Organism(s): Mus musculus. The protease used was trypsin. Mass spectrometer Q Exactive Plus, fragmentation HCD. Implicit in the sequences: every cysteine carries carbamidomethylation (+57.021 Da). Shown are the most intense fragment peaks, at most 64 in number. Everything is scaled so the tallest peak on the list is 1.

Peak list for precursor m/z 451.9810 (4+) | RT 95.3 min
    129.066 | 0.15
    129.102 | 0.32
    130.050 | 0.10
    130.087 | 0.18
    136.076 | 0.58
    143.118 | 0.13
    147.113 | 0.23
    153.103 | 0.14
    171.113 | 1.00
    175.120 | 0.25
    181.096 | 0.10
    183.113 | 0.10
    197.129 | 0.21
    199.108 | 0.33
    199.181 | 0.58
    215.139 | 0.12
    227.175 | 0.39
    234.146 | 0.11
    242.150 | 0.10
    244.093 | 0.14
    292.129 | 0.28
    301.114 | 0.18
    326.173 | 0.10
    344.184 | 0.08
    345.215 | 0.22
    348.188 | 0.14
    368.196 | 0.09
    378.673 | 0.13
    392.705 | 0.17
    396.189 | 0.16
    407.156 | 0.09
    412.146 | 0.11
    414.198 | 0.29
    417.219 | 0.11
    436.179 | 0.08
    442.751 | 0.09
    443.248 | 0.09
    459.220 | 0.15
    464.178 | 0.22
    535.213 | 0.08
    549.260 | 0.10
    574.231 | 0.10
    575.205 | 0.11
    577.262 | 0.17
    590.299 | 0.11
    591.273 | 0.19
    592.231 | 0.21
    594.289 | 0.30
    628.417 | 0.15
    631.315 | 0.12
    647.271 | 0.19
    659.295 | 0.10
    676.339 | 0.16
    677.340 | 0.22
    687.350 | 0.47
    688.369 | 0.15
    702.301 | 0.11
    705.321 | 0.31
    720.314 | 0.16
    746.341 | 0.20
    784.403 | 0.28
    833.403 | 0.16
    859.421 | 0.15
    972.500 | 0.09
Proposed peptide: KMEEEVLLLEDQNSK - 99%
PTMs: none
Calculated mass: 1803.8924 Da
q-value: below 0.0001
Protein's organism: Mus musculus
Measured neutral mass: 1803.895 Da
Ions assigned: 129.10 y1-18 | 130.09 y1-17 | 147.11 y1 | 234.15 y2 | 348.19 y3 | 459.22 y4-17 | 591.27 y5 | 647.27 b5 | 702.30 y6-18 | 720.31 y6 | 746.34 b6 | 833.40 y7 | 859.42 b7 | 972.50 b8